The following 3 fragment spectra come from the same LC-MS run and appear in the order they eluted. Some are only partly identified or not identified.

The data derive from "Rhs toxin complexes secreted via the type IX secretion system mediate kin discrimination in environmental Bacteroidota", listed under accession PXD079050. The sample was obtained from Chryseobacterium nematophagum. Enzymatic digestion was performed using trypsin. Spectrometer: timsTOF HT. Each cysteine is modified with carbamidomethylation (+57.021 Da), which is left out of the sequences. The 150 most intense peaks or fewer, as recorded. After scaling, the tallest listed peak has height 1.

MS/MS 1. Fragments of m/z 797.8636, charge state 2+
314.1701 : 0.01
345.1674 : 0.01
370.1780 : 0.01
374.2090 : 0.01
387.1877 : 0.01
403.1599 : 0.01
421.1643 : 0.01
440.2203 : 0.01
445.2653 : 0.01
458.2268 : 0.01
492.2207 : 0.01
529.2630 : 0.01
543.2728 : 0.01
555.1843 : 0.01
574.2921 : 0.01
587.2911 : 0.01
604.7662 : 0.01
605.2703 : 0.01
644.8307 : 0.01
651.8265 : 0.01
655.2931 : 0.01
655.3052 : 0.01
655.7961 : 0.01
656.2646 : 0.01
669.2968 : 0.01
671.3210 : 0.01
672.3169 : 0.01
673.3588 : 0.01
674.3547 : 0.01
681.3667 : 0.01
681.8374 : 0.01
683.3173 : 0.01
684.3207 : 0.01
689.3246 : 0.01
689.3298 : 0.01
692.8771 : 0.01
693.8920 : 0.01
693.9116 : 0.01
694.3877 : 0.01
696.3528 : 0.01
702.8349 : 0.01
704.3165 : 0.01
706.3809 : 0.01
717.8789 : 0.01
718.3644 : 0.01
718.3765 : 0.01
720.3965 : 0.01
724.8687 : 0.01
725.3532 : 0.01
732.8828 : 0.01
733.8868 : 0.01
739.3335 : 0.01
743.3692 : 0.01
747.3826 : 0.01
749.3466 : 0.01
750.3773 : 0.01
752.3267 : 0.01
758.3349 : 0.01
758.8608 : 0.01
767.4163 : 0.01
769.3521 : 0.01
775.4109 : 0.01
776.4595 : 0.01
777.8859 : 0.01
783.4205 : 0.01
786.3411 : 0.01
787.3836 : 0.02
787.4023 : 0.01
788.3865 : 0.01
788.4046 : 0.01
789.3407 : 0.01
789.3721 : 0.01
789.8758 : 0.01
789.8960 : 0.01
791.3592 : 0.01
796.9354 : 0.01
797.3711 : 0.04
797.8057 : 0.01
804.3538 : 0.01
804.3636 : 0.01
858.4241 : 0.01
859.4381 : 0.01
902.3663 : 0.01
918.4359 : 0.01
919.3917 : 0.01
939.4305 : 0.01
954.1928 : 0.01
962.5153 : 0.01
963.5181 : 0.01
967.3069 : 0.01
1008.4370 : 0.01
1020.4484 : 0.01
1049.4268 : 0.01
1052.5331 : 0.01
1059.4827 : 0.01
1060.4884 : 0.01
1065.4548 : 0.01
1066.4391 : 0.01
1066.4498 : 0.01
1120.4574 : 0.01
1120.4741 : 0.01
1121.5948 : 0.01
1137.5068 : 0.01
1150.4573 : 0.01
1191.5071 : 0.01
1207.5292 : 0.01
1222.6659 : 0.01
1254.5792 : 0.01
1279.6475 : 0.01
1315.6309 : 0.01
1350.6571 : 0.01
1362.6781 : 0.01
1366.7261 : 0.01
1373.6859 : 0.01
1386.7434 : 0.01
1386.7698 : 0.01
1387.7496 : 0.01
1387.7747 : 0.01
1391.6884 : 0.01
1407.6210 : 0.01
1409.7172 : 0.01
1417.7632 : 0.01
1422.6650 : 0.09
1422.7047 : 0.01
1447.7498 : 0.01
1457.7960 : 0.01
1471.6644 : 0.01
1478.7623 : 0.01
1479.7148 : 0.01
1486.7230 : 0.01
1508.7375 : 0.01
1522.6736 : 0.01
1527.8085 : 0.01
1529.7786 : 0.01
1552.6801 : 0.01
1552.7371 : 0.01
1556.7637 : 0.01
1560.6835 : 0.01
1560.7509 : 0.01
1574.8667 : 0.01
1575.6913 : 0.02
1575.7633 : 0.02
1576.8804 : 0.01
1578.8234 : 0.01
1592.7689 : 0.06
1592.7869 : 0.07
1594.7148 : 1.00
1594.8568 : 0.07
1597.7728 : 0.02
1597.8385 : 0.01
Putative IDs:
- GDITAAFDDEDNRR (confidence 60%)
- other (confidence 40%)
Ions assigned:
precursor+	1594.7148
y12+	1422.6650
y6+	804.3636
y11++	655.2931
y8+	1066.4498
y3+	445.2653
b6+	529.2630
y6-H2O+	786.3411
y7-NH3+	902.3663
b8+	791.3592
y7+	919.3917
y5+	689.3298
y10++	604.7662
b5+	458.2268
y11++ 13C	655.7961
b4+	387.1877
b5-H2O+	440.2203
y10-NH3+	1191.5071
y5-H2O+	671.3210
y4-NH3+	543.2728
y12-H2O++	702.8349
y9-NH3+	1120.4574
y8-NH3+	1049.4268
y9+	1137.5068
precursor-NH3++	789.3407
b11+	1150.4573
y10++ 13C	605.2703
y13++	769.3521

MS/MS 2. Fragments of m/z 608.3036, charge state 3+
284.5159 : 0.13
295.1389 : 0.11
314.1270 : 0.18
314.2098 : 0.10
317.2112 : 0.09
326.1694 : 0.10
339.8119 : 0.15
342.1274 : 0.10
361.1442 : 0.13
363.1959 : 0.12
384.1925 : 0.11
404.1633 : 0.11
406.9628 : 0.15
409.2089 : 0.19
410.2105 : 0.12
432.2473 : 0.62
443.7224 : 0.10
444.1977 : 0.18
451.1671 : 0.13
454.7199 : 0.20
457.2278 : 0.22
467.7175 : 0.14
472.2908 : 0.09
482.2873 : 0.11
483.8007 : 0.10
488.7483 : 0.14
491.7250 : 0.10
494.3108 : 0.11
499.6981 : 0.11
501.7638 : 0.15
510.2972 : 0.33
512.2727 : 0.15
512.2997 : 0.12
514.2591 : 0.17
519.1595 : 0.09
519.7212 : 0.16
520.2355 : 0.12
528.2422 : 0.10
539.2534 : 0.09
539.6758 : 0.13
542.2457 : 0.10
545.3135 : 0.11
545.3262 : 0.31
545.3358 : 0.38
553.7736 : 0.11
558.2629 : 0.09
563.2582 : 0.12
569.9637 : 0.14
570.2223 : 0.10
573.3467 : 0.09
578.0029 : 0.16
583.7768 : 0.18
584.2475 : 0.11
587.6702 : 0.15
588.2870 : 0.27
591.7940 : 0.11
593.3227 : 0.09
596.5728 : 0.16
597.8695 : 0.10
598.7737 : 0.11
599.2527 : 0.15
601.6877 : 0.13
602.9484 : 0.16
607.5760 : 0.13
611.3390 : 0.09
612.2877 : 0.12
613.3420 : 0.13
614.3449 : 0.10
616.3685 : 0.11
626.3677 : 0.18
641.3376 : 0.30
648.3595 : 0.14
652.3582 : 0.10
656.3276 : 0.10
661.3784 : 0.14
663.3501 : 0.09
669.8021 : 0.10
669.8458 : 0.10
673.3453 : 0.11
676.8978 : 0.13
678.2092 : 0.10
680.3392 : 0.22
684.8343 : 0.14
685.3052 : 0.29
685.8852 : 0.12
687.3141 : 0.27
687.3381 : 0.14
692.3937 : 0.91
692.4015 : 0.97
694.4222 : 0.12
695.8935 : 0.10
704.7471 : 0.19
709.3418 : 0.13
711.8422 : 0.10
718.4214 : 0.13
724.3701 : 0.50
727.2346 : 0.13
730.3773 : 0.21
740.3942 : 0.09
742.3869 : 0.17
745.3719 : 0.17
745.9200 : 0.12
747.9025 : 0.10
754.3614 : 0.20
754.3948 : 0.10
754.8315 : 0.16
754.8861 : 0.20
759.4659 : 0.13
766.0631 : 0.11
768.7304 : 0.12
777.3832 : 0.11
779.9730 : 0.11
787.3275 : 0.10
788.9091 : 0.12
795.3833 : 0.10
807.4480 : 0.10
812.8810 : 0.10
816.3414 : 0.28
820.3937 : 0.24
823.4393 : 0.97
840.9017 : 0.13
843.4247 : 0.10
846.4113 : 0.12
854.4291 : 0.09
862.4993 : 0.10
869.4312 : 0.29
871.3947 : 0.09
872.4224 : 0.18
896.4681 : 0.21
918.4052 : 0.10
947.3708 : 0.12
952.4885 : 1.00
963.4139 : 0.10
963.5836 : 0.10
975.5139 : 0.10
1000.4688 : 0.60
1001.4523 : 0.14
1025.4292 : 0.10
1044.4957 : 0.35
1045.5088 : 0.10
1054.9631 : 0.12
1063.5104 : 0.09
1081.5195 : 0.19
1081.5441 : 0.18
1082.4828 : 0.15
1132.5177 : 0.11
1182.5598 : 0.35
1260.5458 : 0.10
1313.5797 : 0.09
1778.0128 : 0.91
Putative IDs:
- LAMPEVTEEMFLDGLK (confidence 99%)
Ions assigned:
y8+	952.4885
y7+	823.4393
y6+	692.4015
y4+	432.2473
b9+	1000.4688
b7-H2O+	724.3701
y10+	1182.5598
y5+	545.3262
b6+	641.3376
internal PEVTEE	685.3052
y13++	754.3614
y9+	1081.5195
y13-H2O++	745.3719
b7+	742.3869
a6+	613.3420
y15-H2O++	846.4113
y10++	591.7940
b11-H2O+	1260.5458
internal PEV	326.1694
a6+ 13C	614.3449
y9-H2O+	1063.5104

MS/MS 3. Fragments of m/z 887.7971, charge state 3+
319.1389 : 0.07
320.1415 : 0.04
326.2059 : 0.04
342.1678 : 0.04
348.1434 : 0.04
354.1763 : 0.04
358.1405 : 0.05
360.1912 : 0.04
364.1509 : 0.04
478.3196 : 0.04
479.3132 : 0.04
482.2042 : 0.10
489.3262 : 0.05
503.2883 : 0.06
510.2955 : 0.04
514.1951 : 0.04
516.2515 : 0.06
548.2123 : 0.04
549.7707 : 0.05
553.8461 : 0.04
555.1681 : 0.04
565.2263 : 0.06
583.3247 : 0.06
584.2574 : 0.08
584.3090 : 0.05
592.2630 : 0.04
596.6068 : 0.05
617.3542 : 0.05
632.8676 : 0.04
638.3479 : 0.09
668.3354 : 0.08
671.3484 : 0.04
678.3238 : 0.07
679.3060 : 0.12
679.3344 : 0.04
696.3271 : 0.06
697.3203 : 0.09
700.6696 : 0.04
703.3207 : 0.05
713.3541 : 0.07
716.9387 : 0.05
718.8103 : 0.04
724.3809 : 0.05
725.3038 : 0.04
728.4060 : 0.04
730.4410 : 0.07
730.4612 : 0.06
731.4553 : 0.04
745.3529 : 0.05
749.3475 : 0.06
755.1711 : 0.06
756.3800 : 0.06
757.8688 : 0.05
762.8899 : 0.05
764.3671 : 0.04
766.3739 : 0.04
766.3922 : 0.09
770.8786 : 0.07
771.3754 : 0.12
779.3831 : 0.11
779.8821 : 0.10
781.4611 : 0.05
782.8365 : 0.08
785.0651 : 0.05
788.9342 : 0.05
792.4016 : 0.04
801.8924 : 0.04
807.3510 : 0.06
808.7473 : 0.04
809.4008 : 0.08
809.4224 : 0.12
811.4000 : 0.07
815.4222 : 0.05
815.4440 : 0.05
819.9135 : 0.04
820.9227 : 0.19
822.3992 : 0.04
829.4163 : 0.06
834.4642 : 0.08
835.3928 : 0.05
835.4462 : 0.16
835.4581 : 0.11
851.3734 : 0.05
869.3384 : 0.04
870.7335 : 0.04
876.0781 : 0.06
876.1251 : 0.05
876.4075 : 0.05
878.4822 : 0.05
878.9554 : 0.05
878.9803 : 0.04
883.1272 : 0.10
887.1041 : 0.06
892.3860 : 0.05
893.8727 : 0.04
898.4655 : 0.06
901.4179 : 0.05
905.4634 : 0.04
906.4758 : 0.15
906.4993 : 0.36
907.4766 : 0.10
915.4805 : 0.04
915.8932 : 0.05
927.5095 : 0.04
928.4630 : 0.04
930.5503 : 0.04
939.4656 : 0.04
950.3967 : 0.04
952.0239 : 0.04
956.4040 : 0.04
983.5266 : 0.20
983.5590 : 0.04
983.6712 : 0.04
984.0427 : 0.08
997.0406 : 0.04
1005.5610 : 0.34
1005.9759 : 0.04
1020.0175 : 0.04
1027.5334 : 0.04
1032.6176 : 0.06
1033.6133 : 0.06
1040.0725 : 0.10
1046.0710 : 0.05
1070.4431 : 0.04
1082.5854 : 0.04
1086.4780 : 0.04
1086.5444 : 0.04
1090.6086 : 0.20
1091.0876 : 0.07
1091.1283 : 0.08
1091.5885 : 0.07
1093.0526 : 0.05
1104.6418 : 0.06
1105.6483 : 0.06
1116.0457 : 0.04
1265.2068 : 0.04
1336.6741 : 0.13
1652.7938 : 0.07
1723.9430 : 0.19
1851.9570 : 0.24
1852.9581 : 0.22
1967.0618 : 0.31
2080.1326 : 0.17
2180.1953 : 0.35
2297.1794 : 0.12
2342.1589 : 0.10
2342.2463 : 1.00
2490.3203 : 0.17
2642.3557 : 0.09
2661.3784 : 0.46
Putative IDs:
- NGFYTLIEFKGEGTVVADLELAFK (confidence 99%)
Ions assigned:
precursor+	2661.3784
y8+	906.4993
y20+	2180.1953
y9+	1005.5610
y20++	1090.6086
y18++	983.5266
y16+	1723.9430
y22+	2490.3203
b6-NH3+	679.3060
b7+	809.4224
b14-NH3++ 13C	771.3754
b21+	2297.1794
y7+	835.4581
b14++	779.3831
b4+	482.2042
y19++	1040.0725
b14++ 13C	779.8821
b14-NH3++	770.8786
b3+	319.1389
b6-H2O+	678.3238
b6+	696.3271
y10+	1104.6418
y9++	503.2883
y10+ 13C	1105.6483
y15++	788.9342
b7-NH3+	792.4016
b15-H2O++	819.9135